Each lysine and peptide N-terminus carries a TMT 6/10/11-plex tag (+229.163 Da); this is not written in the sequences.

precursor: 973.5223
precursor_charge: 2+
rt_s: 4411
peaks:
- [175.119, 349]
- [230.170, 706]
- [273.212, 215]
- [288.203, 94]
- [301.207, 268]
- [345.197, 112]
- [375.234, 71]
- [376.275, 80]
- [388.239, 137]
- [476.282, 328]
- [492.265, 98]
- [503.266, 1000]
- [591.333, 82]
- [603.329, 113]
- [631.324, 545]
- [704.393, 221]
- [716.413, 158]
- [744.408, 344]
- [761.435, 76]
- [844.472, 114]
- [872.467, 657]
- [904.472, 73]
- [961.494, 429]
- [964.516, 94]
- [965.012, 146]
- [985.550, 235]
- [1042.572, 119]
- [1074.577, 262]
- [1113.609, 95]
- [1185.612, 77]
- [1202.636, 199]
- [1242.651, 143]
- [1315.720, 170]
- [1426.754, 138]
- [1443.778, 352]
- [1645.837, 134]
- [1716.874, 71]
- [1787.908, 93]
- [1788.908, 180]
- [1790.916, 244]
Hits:
- ASDQLQIGAEVETSLR: firm
Chemical formula: C79[13C]4H141N22[15N]O30; Theoretical neutral mass: 1945.0319 Da; Explained intensity: 89%; Bonds covered: 14 of 15; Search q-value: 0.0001; Protein match: Mitochondrial import receptor subunit TOM40 homolog 1 (Tom40, Q9U4L6); Residues: 261-276; Species: Drosophila melanogaster
Peak labels: {"b3": 503.266, "intact tag": 230.170, "b6": 872.467, "b4": 631.324, "y9": 961.494, "y13": 1443.778, "y1": 175.119, "b5": 744.408, "y4": 476.282, "b1": 301.207, "y10": 1074.577, "b7": 985.550, "y6": 704.393, "a1": 273.212, "y11": 1202.636, "y12": 1315.720, "a5": 716.413, "precursor-NH3²⁺": 965.012, "b10": 1242.651, "y13-NH3": 1426.754, "b2": 388.239, "y15": 1645.837, "b8": 1042.572, "a6": 844.472, "a4": 603.329, "b9": 1113.609, "precursor-H2O²⁺": 964.516, "y2": 288.203, "y11-NH3": 1185.612, "y8": 904.472, "y3": 375.234}

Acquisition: Biological source: Drosophila melanogaster. Experimental condition: run type: fraction series; strain: w1118; material: thorax (skeletal muscle), male; mixed conditions: age 1 week and 8 weeks; fraction: 6. The protein sample was treated with trypsin for digestion. Recorded with HCD fragmentation (instrument: Orbitrap Fusion).